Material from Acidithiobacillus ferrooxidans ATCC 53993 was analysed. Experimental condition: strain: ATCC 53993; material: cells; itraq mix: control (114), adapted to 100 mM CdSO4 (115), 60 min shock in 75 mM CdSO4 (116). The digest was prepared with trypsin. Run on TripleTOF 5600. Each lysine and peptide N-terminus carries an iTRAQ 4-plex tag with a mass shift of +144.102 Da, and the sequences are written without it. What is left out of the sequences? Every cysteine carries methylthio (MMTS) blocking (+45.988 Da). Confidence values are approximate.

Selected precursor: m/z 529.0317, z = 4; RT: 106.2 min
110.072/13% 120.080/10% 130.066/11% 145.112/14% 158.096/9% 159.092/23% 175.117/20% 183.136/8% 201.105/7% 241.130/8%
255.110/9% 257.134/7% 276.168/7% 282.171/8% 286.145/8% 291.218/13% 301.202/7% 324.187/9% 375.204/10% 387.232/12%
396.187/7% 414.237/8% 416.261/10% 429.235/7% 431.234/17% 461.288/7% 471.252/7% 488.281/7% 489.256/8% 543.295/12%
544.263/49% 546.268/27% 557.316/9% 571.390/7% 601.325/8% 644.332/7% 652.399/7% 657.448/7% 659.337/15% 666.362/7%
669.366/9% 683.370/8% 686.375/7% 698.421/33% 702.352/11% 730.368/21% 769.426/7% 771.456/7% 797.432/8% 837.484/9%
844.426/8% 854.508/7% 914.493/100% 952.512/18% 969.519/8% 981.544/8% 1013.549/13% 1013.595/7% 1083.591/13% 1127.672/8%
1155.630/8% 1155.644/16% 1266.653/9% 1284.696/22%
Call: HFDWVESVDRPLIAER
Confidence: 0.99
Modifications: only the fixed ones
Bonds covered: 10 of 15
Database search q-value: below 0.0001
Precursor neutral mass: 2112.098 Da
Explained peaks: 110.072 imm. H; 120.080 imm. F; 159.092 imm. W; 175.117 y1; 282.171 b1; 375.204 y3; 429.235 b2; 471.252 y4-NH3; 488.281 y4; 544.263 b3; 683.370 y12-H2O++; 698.421 y6; 837.484 y7-NH3; 854.508 y7; 952.512 y8-NH3; 1155.644 y10; 1284.696 y11